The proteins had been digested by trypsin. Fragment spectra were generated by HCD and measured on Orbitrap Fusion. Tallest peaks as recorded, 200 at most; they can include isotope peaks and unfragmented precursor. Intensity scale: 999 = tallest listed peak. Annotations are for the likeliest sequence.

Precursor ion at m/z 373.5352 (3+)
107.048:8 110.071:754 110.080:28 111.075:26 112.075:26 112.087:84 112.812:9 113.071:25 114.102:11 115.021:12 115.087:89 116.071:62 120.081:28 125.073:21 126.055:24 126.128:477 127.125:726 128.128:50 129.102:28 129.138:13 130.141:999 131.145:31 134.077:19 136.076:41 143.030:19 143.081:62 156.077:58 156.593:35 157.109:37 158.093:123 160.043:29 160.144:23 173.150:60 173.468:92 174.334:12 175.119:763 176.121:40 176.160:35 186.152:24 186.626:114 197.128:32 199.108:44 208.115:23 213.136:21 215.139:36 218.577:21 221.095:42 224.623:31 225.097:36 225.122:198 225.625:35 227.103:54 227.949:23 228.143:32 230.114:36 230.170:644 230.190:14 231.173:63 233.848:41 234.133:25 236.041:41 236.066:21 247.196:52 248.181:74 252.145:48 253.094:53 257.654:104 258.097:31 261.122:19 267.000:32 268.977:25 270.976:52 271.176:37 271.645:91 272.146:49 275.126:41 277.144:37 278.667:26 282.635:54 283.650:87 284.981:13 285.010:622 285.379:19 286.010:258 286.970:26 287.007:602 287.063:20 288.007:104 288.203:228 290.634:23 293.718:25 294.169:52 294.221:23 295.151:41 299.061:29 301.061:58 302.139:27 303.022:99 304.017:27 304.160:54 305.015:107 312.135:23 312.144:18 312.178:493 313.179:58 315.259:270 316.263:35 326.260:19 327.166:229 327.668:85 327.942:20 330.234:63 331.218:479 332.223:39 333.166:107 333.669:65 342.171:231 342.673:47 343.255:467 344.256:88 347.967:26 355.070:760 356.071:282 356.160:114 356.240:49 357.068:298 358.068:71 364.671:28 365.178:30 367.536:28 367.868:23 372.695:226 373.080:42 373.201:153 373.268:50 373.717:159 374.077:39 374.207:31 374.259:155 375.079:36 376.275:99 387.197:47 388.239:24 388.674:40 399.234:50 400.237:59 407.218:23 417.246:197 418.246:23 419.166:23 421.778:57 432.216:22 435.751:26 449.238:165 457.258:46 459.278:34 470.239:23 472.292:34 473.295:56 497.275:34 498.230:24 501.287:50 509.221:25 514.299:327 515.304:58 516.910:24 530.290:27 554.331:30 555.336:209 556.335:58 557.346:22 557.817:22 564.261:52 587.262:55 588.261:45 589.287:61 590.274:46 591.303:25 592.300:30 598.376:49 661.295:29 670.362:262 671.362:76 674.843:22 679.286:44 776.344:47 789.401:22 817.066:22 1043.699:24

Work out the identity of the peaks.
175.119: y1; 312.178: y2; 156.593: y2(2+); 449.238: y3; 225.122: y3(2+); 564.261: y4; 282.635: y4(2+); 679.286: y5; 227.103: y5(3+); 776.344: y6; 388.674: y6(2+); 343.255: b1; 555.336: b3; 670.362: b4; 157.109: y1-H2O; 158.093: y1-NH3; 294.169: y2-H2O; 295.151: y2-NH3; 789.401: b5-H2O; 315.259: a1; 367.536: precursor-H2O(3+); 110.071: immonium H; 112.087: immonium R-NH3; 230.170: cleaved tag; 126.128: tag reporter; 127.125: tag reporter; 128.128: tag reporter; 129.138: tag reporter; 130.141: tag reporter; 131.145: tag reporter; 111.075: immonium H isotope; 176.121: y1 isotope; 225.625: y3(2+) isotope; 231.173: cleaved tag isotope; 313.179: y2 isotope; 316.263: a1 isotope; 344.256: b1 isotope; 367.868: precursor-H2O(3+) isotope; 556.335: b3 isotope; 671.362: b4 isotope

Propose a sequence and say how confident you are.
[+229.1629]-LPDDHHR (very high)